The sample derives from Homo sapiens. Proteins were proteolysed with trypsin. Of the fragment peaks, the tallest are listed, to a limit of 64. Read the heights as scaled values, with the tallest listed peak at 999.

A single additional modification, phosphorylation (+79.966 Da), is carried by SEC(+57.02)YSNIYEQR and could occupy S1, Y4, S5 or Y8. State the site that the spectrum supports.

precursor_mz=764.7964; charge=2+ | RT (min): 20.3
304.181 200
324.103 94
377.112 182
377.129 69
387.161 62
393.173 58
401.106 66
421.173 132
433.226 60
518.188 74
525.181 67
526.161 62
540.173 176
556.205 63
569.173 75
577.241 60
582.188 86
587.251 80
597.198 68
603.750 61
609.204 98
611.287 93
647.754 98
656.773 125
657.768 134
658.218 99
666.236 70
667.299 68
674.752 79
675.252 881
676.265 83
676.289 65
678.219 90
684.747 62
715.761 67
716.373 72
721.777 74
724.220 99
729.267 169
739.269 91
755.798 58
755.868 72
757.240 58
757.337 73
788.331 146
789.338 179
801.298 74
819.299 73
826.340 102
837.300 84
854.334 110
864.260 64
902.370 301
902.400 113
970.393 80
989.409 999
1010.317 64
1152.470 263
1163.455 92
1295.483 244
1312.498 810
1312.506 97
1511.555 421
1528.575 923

Modification at Y8 explains y4+ at 675.252, y5+ at 788.331 and y6+ at 902.370; modification at S5 does not. For y4+ at 675.252, y6+ at 902.370 and y7+ at 989.409, Y8 gives a match and placement on Y4 gives none. The assignment to Y8 agrees with y4+ at 675.252, y6+ at 902.370 and y7+ at 989.409, while the assignment to S1 does not. Site assignment: Y8 (SEC(+57.02)YSNIY(+79.97)EQR).

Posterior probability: 99%
What each peak is: 989.409 = y7+, 1528.575 = prec+, 675.252 = y4+, 902.370 = y6+, 1152.470 = y8+, 1295.483 = y9-NH3+, 377.112 = b3+, 540.173 = b4+, 788.331 = y5+, 854.334 = b7+, 826.340 = a7+, 658.218 = y4-NH3+, 724.220 = b6-NH3+, 609.204 = b5-H2O+, 647.754 = y9-H2O++, 1312.506 = y9+, 837.300 = b7-NH3+